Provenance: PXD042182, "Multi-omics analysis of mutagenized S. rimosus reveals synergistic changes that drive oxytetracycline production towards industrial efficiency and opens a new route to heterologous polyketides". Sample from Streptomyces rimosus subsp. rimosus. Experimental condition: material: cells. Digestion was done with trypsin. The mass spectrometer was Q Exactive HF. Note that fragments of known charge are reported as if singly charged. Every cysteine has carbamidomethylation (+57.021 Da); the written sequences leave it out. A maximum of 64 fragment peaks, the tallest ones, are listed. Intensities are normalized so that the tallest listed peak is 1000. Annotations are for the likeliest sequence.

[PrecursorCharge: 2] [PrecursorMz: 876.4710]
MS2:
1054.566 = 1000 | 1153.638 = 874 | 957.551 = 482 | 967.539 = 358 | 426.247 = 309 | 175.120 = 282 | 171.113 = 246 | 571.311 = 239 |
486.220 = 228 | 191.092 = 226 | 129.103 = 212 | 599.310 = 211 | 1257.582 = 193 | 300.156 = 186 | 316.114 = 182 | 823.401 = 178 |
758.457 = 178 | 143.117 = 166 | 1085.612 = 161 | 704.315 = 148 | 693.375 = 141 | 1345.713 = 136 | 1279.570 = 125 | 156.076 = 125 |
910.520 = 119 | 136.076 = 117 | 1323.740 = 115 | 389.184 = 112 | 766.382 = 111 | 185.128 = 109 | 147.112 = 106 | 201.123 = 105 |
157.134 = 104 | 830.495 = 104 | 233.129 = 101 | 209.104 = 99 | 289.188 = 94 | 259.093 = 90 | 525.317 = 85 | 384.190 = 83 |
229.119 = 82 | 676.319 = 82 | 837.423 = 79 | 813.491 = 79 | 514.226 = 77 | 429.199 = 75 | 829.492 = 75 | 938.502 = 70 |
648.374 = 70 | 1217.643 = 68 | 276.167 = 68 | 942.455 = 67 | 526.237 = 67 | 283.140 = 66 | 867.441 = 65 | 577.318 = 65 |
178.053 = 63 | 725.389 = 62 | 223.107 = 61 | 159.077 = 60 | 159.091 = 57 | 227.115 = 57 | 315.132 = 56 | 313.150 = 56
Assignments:
147.112  y(1)+ +K
289.188  y(3)+ +AA
426.247  y(4)+ +H
525.317  y(5)+ +V
910.520  y(10)+
967.539  y(11)+ +G
1054.566  y(12)+ +S
1153.638  y(13)+ +V
577.318  y(13)++
1323.740  y(15)+ +GI
171.113  b(2)+ +AV
300.156  b(3)+ +E
429.199  b(4)+ +E
486.220  b(5)+ +G
599.310  b(6)+ +I
129.103  y(1)-H2O+
201.123  y(2)-NH3+
143.117  a(2)+
571.311  a(6)+
157.134  internal-AL-CO
159.077  internal-SA
185.128  internal-AL
209.104  internal-HA
229.119  internal-VE
259.093  internal-EE
316.114  internal-EEG
Best match: AVEEGIVSGGGSALVHAAK (very strong, 99%)
Modifications: none; Chemical formula: C75H126N22O26; Monoisotopic mass: 1750.9214 Da; Error: +3.5 ppm; Cleavages seen: 12 of 18; Protein: Chaperonin GroEL (groL2, A0ABY3Z609); Protein's organism: Streptomyces rimosus; Peptide ends: one end was not made by the enzyme